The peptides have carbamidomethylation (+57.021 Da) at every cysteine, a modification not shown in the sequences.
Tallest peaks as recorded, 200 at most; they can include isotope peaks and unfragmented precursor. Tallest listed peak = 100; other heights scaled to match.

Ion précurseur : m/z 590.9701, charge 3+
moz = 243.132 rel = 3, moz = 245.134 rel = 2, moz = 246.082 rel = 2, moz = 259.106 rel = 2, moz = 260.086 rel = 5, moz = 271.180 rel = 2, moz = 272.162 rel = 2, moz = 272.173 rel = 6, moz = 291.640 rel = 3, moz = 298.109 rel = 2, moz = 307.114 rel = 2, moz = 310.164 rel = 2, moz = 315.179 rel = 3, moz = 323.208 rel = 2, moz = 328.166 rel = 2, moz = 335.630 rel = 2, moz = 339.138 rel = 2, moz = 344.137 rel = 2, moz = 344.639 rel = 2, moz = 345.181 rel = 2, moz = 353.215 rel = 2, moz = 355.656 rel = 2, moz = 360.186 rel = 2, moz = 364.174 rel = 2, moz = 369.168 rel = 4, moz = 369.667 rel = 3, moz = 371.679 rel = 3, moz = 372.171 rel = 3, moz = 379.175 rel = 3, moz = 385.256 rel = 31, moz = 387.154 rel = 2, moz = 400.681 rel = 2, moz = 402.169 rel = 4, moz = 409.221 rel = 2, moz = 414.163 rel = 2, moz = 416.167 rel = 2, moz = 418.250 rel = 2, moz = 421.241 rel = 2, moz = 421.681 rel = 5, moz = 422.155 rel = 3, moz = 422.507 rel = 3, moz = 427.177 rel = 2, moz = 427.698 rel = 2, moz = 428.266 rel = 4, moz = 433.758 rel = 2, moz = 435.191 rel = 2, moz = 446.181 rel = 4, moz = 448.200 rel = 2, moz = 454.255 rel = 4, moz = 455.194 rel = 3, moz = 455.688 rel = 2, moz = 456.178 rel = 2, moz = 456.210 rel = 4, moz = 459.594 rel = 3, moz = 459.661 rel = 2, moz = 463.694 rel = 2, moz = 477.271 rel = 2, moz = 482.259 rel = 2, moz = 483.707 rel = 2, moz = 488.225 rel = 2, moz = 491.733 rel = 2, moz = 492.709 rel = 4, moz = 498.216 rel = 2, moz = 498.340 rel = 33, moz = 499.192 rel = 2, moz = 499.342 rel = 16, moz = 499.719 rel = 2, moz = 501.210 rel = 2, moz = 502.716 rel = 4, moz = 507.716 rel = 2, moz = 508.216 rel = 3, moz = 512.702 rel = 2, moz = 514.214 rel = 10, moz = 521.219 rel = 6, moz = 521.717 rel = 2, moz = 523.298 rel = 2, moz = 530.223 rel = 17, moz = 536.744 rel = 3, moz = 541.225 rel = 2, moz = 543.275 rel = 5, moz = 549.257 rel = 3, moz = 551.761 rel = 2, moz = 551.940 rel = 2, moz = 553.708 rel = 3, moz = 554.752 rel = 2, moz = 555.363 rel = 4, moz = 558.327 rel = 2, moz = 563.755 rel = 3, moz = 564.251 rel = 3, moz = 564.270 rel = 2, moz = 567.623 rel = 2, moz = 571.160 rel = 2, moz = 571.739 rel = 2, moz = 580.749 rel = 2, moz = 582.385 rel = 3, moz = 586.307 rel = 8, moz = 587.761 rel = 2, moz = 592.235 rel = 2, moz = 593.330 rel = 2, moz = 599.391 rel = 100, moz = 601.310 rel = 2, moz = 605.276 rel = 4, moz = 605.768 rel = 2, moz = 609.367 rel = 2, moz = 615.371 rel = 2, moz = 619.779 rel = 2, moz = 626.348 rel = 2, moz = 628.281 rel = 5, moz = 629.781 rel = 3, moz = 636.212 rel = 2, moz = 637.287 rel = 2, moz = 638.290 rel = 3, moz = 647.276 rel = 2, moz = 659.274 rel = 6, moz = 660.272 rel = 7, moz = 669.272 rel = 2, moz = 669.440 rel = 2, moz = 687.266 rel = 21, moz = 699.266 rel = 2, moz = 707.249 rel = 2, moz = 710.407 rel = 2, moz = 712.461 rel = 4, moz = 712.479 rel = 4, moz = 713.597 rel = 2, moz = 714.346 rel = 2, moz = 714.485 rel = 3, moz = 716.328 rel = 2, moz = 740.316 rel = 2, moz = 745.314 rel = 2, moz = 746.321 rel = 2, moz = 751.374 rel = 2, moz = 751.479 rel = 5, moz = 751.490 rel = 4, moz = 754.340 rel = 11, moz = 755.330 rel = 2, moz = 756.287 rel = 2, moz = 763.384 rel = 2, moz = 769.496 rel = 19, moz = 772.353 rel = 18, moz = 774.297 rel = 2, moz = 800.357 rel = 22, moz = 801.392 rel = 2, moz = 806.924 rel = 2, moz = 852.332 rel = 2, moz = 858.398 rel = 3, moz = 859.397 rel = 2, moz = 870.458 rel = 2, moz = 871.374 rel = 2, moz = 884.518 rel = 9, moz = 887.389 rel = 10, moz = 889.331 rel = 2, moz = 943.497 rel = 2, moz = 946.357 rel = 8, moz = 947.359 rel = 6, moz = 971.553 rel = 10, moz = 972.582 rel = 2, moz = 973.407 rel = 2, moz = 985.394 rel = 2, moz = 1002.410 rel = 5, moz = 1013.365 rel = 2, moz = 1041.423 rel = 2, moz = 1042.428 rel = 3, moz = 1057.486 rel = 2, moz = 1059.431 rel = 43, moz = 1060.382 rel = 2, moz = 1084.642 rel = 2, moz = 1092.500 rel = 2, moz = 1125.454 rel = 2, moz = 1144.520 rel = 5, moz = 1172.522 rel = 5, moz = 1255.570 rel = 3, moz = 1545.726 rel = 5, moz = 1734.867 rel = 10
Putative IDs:
#1 GDDRNELSDGLTILPR [firm]
PTMs: none; Molecular formula: C73H123N23O28; Mass error: -1.3 ppm; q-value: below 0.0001; Protein match: Repair PSII-family membrane protein (CCNA_03570, A0A0H3CFA7); Residues: 213-228; Protein's organism: Caulobacter vibrioides; Neutral mass: 1769.888 Da; Residues whose order the peaks leave open: G1-E6, P15-R16
Fragment ions:
599.391: y5
1059.431: b10
498.340: y4
385.256: y3
800.357: b7
687.266: b6
769.496: y7
530.223: b10²⁺
499.342: y4 M+1
971.553: y9
887.389: b8
884.518: y8
521.219: b10-H2O²⁺
659.274: a6
272.173: y2
1144.520: a11
260.086: a3
1172.522: b11
628.281: b12-H2O²⁺
751.479: y7-H2O
1002.410: b9
712.479: y6
492.709: b9-H2O²⁺
1255.570: b12-H2O
243.132: int(EL)
400.681: b7²⁺
433.758: y8-H2O²⁺
501.210: int(DDRN)
521.717: b10-H2O²⁺ M+1
985.394: b9-NH3
637.287: b12²⁺
435.191: b8-H2O²⁺
344.137: b6²⁺
1084.642: y10
335.630: b6-NH3²⁺
859.397: a8
1041.423: b10-H2O
272.162: int(GLT)
477.271: y9-H2O²⁺

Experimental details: Derived from Caulobacter vibrioides NA1000. Sample details: strain: NA1000; material: whole cells. Proteolysis was carried out with trypsin. MS used: timsTOF Pro.